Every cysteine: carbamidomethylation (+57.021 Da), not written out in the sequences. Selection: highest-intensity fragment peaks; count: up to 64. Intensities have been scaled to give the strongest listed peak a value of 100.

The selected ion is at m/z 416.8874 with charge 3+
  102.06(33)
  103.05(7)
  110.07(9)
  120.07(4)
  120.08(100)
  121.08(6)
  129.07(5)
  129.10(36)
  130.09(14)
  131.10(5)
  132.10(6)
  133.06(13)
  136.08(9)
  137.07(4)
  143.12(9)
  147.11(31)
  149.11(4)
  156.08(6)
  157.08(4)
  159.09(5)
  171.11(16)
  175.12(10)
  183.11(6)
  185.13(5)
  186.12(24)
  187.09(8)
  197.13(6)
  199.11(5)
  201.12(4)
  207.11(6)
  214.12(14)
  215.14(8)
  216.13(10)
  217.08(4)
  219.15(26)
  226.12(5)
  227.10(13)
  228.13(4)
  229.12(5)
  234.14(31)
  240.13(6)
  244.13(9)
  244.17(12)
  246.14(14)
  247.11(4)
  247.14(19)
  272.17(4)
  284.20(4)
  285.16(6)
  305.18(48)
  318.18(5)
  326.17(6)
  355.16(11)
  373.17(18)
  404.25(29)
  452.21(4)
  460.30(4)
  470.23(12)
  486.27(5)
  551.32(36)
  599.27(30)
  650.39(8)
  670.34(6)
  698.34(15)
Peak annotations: [(147.11, "y1"), (234.14, "y2"), (305.18, "y3"), (404.25, "y4"), (551.32, "y5"), (650.39, "y6"), (244.13, "b2"), (373.17, "b3"), (470.23, "b4"), (599.27, "b5"), (698.34, "b6"), (129.10, "y1-H2O"), (130.09, "y1-NH3"), (226.12, "b2-H2O"), (227.10, "b2-NH3"), (355.16, "b3-H2O"), (452.21, "b4-H2O"), (216.13, "a2"), (670.34, "a6"), (143.12, "int(VA-CO)"), (171.11, "int(VA)"), (201.12, "int(EV-CO)"), (219.15, "int(VF-CO)"), (229.12, "int(EV)"), (247.14, "int(VF)"), (318.18, "int(FVA)"), (326.17, "int(PEV)"), (102.06, "immonium E"), (120.08, "immonium F")]
ID: KDEPEVFVASK 0.99
Calculated monoisotopic mass: 1247.6398 Da | Mass error: +0.5 ppm | Matched intensity: 71% | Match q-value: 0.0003 | From protein: L-ascorbate peroxidase (LOC112285230, A9U1S4) | Location: 370-380 | Precursor neutral mass: 1247.640 Da | Order not shown by the fragments: K1-D2

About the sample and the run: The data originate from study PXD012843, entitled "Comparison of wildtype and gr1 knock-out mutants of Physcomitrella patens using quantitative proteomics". The sample comes from Physcomitrium patens. Sample conditions: material: protonema; treatment: high light; time: 1 h; mixed genotypes: wild type background (plastid roGFP2 sensor line) and gr1 knockout. Proteins were digested with trypsin. Fragmentation: HCD; instrument: Q Exactive.